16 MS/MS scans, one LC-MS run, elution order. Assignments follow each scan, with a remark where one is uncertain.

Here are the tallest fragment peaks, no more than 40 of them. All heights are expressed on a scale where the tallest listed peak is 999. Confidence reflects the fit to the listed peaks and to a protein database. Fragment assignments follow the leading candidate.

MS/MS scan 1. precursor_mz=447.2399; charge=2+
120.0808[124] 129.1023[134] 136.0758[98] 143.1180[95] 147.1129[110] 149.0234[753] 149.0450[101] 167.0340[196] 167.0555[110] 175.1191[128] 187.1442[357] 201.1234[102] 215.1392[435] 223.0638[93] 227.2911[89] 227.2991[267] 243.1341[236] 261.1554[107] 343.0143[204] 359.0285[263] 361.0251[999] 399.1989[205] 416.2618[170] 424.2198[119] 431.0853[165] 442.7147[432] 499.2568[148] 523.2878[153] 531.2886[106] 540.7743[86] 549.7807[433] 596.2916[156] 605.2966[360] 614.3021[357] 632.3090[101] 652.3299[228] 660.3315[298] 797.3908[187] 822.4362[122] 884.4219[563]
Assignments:
652.3299  y(5)
523.2878  y(4)
129.1023  y(1)-18
822.4362  y(7)
424.2198  y(3)
147.1129  y(1)
261.1554  y(2)
136.0758  immonium Y
Suggested sequence: AGLQ(+0.98)VYNK, 90%
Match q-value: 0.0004 | Species: Homo sapiens

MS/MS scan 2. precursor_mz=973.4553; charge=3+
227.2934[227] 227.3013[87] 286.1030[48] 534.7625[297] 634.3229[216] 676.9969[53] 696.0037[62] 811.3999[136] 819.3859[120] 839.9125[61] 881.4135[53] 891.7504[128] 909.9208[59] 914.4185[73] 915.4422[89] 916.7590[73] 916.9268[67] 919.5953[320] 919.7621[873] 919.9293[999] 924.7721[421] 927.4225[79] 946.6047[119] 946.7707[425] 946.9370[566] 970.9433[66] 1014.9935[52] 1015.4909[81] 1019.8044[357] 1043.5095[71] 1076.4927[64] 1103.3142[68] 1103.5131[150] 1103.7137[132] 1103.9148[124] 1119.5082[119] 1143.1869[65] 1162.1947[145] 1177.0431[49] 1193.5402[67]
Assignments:
634.3229  y(13)^2
811.3999  y(17)^2
1043.5095  y(23)-18^2
839.9125  y(18)^2
Suggested sequence: GPTGSP(+15.99)GTSGPP(+15.99)GSAGPP(+15.99)GSP(+15.99)GPQGSTGPQGIR, 25%; none of these, 75%

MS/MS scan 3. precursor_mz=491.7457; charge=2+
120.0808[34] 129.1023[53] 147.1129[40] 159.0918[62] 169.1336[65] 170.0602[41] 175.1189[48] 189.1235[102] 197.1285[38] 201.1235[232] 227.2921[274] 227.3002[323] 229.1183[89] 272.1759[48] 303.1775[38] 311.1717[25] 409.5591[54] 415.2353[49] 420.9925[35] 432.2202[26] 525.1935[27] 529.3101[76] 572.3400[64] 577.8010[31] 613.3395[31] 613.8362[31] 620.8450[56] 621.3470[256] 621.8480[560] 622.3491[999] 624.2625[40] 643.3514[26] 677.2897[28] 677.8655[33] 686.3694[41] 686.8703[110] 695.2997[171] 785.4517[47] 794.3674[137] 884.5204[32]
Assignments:
695.2997  b(6)
794.3674  b(7)
189.1235  y(2)
624.2625  b(5)
677.2897  b(6)-18
525.1935  b(4)
Suggested sequence: EEHEVAVLG, 75%; none of these, 25%

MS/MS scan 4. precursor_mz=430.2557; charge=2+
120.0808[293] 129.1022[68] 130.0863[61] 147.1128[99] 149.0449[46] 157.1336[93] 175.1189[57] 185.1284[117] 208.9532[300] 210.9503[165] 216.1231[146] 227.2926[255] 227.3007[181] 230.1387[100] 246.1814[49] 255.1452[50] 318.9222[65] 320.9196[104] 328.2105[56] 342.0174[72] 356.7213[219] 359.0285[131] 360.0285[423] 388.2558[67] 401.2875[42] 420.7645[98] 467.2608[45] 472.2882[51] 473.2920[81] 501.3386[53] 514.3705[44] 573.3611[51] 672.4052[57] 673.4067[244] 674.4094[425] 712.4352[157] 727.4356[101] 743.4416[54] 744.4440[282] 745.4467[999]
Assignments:
120.0808  immonium F
356.7213  y(8)^2
712.4352  y(8)
147.1128  y(1)
129.1022  y(1)-18
388.2558  y(4)
130.0863  y(1)-17
328.2105  y(7)^2
501.3386  y(5)
246.1814  y(2)
Suggested sequence: FGT(-18.01)AIAAVK, 85%; none of these, 15%
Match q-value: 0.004 | Species: Homo sapiens

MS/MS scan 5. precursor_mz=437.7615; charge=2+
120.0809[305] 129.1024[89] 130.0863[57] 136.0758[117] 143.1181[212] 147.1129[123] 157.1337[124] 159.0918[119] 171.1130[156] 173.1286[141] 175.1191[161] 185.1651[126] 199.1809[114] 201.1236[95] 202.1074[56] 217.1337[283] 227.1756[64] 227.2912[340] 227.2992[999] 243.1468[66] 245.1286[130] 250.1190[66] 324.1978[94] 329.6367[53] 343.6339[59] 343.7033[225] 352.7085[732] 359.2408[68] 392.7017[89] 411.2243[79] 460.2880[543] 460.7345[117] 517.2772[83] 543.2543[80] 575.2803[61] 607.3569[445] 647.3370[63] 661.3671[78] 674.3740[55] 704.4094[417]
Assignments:
352.7085  y(6)^2
460.2880  y(4)
607.3569  y(5)
704.4094  y(6)
120.0809  immonium F
217.1337  int PF-28
343.7033  y(6)-18^2
143.1181  a(2)
175.1191  y(1)
171.1130  b(2)
245.1286  int PF
359.2408  y(3)
Suggested sequence: VAPFTIAR, 99%
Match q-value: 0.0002 | Species: Homo sapiens

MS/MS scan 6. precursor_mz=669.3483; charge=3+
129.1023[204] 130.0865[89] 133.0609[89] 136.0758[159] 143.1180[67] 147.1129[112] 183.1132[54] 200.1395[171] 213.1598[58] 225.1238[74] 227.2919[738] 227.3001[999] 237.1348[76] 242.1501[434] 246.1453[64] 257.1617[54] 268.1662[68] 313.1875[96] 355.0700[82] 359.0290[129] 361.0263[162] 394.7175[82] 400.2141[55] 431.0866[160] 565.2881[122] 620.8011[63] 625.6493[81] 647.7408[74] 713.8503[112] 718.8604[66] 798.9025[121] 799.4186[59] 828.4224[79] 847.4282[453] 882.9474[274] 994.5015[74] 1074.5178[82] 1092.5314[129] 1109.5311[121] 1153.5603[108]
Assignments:
847.4282  y(18)^2
242.1501  b(2)
882.9474  y(19)^2
129.1023  y(1)-18
565.2881  y(18)^3
798.9025  y(17)^2
713.8503  y(15)^2
147.1129  y(1)
1153.5603  y(12)
313.1875  b(3)
130.0865  y(1)-17
225.1238  b(2)-17
268.1662  int PGL
620.8011  y(13)^2
Suggested sequence: LQAPGLSVSGPQGHLESGSGK, 90%
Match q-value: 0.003 | Species: Homo sapiens

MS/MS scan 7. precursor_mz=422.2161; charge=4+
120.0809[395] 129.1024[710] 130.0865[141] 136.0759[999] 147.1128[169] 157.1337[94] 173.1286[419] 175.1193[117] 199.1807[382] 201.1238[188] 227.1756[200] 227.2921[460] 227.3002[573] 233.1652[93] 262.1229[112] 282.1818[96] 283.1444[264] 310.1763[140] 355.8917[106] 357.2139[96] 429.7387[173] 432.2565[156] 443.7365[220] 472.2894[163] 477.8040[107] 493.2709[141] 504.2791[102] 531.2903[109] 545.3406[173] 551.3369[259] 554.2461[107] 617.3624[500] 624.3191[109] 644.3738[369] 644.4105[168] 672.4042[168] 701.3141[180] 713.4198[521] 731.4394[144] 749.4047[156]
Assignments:
136.0759  immonium Y
129.1024  y(1)-18
120.0809  immonium F
443.7365  b(7)^2
701.3141  y(5)
147.1128  y(1)
749.4047  b(6)
493.2709  b(8)^2
130.0865  y(1)-17
310.1763  y(2)
262.1229  b(4)^2
624.3191  b(10)^2
554.2461  y(4)
Suggested sequence: N(+0.98)RNHLLHVFDEYK, 60%; NRN(+0.98)HLLHVFDEYK, 35%
Species: Homo sapiens

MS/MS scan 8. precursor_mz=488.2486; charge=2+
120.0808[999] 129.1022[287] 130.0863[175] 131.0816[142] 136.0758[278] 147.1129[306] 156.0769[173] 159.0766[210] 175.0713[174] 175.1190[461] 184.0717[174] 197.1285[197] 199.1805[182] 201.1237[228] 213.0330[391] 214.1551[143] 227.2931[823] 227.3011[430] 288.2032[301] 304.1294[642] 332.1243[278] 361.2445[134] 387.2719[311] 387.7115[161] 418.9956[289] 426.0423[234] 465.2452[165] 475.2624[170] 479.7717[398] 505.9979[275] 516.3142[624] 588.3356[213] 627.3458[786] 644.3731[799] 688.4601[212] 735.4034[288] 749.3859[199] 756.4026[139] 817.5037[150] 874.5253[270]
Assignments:
120.0808  immonium F
644.3731  y(5)
627.3458  y(5)-17
304.1294  a(3)
516.3142  y(4)
175.1190  y(1)
387.2719  y(3)
288.2032  y(2)
332.1243  b(3)
387.7115  y(6)-17^2
Suggested sequence: DS(-18.01)FQEVLR, 50%; D(-18.01)SFQEVLR, 35%; none of these, 15%
Species: Homo sapiens

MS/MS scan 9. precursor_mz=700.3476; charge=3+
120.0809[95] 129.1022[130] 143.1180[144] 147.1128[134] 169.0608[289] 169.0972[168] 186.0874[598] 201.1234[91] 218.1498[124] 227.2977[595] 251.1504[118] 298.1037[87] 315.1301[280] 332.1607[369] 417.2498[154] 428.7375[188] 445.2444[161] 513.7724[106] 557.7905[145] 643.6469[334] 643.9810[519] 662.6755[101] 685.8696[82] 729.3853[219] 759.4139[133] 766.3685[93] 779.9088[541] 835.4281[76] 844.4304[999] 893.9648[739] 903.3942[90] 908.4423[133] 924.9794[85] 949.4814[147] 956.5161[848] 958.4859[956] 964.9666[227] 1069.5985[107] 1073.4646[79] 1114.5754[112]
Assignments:
643.9810  y(19)^3 isotope
643.6469  y(19)^3
964.9666  y(19)^2
428.7375  y(8)^2
143.1180  a(2)
908.4423  y(18)^2
759.4139  y(7)
513.7724  y(10)^2
120.0809  immonium F
Suggested sequence: GLP(+15.99)GDAGREGFP(+15.99)GPP(+15.99)GFIGPR, 35%; none of these, 65%

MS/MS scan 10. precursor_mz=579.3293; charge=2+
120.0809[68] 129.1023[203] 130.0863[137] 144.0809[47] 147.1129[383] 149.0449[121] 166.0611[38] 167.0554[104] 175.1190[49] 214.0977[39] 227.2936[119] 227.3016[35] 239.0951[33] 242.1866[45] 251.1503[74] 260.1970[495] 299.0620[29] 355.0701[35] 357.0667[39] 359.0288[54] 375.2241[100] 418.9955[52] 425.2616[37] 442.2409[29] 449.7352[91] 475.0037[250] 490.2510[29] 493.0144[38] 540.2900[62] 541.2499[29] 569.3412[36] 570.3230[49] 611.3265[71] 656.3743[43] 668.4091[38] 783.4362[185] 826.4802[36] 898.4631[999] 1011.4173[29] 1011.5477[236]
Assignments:
898.4631  b(8)
260.1970  y(2)
147.1129  y(1)
1011.5477  b(9)
129.1023  y(1)-18
783.4362  b(7)
130.0863  y(1)-17
375.2241  y(3)
449.7352  b(8)^2
570.3230  precursor-18^2
242.1866  y(2)-18
668.4091  b(6)
442.2409  b(4)
490.2510  y(4)
Suggested sequence: IGRDLIDDLK, 99%
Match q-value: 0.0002 | Species: Homo sapiens

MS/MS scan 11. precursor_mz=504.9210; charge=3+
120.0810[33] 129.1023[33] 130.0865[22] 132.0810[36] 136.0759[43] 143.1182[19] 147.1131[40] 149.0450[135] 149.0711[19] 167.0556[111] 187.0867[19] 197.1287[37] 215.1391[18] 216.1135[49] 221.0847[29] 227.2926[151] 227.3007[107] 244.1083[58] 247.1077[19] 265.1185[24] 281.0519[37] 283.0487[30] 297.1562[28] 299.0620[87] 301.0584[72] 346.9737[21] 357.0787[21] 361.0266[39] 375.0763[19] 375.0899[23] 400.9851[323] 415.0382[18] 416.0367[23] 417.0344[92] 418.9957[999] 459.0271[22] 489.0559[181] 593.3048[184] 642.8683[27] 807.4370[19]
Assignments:
593.3048  y(5)
244.1083  b(2)
216.1135  a(2)
136.0759  immonium Y
147.1131  y(1)
129.1023  y(1)-18
297.1562  y(5)^2
130.0865  y(1)-17
807.4370  y(7)
Suggested sequence: GWEYGITIPPDHK, 70%; none of these, 30%

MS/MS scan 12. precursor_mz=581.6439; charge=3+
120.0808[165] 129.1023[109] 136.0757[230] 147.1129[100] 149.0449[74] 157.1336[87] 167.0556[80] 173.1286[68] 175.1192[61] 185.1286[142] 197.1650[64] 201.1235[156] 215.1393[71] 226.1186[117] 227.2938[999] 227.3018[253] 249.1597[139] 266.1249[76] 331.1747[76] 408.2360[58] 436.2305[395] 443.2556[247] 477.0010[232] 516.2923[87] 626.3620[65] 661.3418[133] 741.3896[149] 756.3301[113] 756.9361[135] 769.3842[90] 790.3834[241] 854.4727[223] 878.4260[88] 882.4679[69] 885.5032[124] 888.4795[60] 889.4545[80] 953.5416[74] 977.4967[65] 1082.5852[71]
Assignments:
436.2305  b(4)
790.3834  b(7)
854.4727  y(7)
741.3896  y(6)
661.3418  b(6)
889.4545  b(8)
331.1747  b(6)^2
266.1249  b(2)
953.5416  y(8)
1082.5852  y(9)
626.3620  y(5)-18
175.1192  y(1)
408.2360  a(4)
Suggested sequence: HQGLPQEVLN(-17.03)ENLLR, 65%; HQGLPQEVLNEN(-17.03)LLR, 10%; none of these, 25%

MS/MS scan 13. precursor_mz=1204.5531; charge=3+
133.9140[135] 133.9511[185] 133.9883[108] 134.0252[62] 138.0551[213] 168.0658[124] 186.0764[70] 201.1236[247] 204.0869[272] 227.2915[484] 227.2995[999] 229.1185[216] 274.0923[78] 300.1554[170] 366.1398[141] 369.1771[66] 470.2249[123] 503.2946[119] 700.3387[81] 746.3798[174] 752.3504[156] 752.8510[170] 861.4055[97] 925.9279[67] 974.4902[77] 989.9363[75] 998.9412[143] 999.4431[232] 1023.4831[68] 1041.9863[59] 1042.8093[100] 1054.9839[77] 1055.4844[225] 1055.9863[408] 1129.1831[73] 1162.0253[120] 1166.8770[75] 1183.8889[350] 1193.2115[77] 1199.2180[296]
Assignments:
201.1236  a(2)
229.1185  b(2)
746.3798  y(6)
300.1554  b(3)
752.8510  y(13)^2 isotope
752.3504  y(13)^2
470.2249  b(5)-18
503.2946  y(4)
861.4055  y(7)
974.4902  y(8)
1054.9839  b(18)^2
989.9363  b(17)-17^2
369.1771  b(4)-18
Suggested sequence: DIASTPHELYRN(+0.98)DYATM(+15.99)LPDSTEIDQDTINR, 35%; DIASTP(+15.99)HELYRN(+0.98)DYATMLPDSTEIDQDTINR, 15%; none of these, 50%

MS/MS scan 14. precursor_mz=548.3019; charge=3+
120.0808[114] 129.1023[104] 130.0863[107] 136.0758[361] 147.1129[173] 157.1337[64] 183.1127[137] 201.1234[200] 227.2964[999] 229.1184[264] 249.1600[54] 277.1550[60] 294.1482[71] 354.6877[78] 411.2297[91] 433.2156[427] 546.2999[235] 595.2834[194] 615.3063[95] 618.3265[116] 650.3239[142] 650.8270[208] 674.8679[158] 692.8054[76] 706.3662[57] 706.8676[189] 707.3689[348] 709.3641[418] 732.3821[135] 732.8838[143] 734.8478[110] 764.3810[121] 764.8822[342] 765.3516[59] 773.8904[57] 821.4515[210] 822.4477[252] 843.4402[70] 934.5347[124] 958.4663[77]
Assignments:
433.2156  y(4)
709.3641  y(6)
136.0758  immonium Y
822.4477  y(7)
546.2999  y(5)
821.4515  b(8)
595.2834  b(6)
934.5347  b(9)
Suggested sequence: PGQSPQLLIYLGSNR, 90%
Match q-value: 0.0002 | Species: Homo sapiens

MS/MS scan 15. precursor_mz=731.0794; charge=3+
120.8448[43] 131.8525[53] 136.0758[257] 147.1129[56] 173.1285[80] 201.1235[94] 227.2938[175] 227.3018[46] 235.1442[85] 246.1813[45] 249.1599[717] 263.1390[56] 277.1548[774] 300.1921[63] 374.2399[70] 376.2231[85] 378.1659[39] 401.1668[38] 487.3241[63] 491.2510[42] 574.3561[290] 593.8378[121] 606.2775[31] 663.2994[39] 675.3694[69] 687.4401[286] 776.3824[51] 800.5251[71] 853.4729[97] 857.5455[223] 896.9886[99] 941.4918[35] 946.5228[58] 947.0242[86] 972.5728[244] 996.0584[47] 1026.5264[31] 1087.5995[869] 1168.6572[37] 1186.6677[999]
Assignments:
896.9886  y(15)^2
853.4729  y(14)^2
201.1235  b(2)
947.0242  y(16)^2 isotope
173.1285  a(2)
300.1921  b(3)
946.5228  y(16)^2
996.0584  y(17)^2
Suggested sequence: SIVVSPILIPEN(+0.98)QRQPFPR, 25%; SIVVSPILIPENQ(+0.98)RQPFPR, 15%; SIVVSPILIPENQRQ(+0.98)PFPR, 15%; none of these, 45%

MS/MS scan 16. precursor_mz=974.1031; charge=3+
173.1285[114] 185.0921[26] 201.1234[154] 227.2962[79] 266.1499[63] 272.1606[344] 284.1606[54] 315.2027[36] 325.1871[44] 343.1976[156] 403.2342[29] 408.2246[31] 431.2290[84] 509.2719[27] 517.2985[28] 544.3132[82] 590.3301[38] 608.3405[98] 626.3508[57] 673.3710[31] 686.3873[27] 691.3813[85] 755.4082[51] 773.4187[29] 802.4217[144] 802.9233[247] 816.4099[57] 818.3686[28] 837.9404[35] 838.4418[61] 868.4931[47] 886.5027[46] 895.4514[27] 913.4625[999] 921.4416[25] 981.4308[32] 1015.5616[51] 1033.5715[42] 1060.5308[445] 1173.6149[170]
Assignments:
284.1606  y(3)-17
981.4308  y(8)
818.3686  y(7)
921.4416  b(9)
Suggested sequence: DGIHNVEGVAVDWM(+15.99)GDNLYWTDDGPK at M+1, 50%; DGIHNVEGVAVDW(+15.99)MGDNLYWTDDGPK at M+1, 5%; none of these, 45%

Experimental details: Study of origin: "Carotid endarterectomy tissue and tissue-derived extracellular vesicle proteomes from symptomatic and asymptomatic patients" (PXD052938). Taxon: Homo sapiens. Protease: trypsin. MS/MS on Orbitrap Exploris 480, fragmentation by HCD.